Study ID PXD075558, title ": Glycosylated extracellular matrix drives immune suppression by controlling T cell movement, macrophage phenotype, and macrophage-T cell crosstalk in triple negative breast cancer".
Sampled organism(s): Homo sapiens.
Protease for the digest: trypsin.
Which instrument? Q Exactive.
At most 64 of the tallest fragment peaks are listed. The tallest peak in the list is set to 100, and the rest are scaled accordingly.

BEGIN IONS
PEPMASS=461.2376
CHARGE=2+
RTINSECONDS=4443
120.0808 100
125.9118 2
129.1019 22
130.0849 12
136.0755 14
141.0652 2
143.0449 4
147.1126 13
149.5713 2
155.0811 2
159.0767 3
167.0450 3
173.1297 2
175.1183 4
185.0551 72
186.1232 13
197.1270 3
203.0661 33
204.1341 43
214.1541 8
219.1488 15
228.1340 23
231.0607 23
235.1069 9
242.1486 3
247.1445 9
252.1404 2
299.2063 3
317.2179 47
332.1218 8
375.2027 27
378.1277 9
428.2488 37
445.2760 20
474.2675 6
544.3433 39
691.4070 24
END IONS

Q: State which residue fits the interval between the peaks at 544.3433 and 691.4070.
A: The spacing of 147.0637 matches phenylalanine (F), whose residue mass is 147.0684.

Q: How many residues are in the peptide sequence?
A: Peptide length = 8 residues.

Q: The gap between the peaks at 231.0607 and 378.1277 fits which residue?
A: The residue matching the gap of 147.0670 is phenylalanine (F), residue mass 147.0684.

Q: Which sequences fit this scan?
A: DDFVQIGK
Confidence: 0.99

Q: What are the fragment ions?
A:
| m/z | ion |
|---|---|
| 147.1126 | y1 |
| 204.1341 | y2 |
| 317.2179 | y3 |
| 445.2760 | y4 |
| 544.3433 | y5 |
| 691.4070 | y6 |
| 231.0607 | b2 |
| 378.1277 | b3 |
| 129.1019 | y1-H2O |
| 130.0849 | y1-NH3 |
| 186.1232 | y2-H2O |
| 299.2063 | y3-H2O |
| 428.2488 | y4-NH3 |
| 203.0661 | a2 |
| 214.1541 | internal QI-CO |
| 219.1488 | internal FV-CO |
| 228.1340 | internal VQ |
| 242.1486 | internal QI |
| 247.1445 | internal FV |
| 375.2027 | internal FVQ |
| 120.0808 | Imm-F |

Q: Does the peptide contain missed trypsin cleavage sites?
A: Zero.

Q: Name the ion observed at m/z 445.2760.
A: m/z 445.2760 corresponds to y4, i.e. the last 4 residues (QIGK), charge 1+.